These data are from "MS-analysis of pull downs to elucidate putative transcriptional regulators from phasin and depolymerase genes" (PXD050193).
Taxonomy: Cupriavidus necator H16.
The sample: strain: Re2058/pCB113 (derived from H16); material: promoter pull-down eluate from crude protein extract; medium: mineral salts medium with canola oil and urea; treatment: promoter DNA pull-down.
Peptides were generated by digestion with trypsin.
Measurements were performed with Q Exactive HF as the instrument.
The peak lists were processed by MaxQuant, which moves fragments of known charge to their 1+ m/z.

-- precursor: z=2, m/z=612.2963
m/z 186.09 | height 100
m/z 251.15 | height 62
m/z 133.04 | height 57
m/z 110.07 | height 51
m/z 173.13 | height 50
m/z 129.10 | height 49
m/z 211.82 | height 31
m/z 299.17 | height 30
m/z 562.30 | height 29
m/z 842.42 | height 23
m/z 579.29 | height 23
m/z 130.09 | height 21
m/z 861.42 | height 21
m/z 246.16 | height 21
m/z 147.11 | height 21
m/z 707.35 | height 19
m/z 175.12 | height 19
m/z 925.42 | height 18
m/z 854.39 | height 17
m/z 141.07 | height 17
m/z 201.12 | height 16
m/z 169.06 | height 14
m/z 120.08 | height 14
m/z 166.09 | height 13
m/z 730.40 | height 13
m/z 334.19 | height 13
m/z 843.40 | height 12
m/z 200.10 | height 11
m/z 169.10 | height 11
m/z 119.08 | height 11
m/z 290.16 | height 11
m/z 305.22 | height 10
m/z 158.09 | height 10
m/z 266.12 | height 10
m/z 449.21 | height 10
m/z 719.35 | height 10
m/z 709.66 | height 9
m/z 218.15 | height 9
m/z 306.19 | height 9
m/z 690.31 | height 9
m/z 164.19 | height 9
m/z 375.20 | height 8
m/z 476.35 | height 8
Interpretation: ANLAM[Oxidation]QGFEAR
P(correct): 0.99
Mass error: +1.3 ppm
Matched intensity: 35%
Cleavages seen: 8 of 10
Source protein: Cell division protein ftsN (H16_A0160, Q0KFA9)
Precursor neutral mass: 1222.578 Da
Residues the ladder does not order: A1-N2, G7-F8
Annotation: immonium F 120.08; a2 158.09; b2-NH3 169.06; y1 175.12; b2 186.09; y2 246.16; b3 299.17; y3 375.20; y5 579.29; y6-NH3 690.31; y6 707.35; y7 854.39; y8-CH4SO 861.42; y8 925.42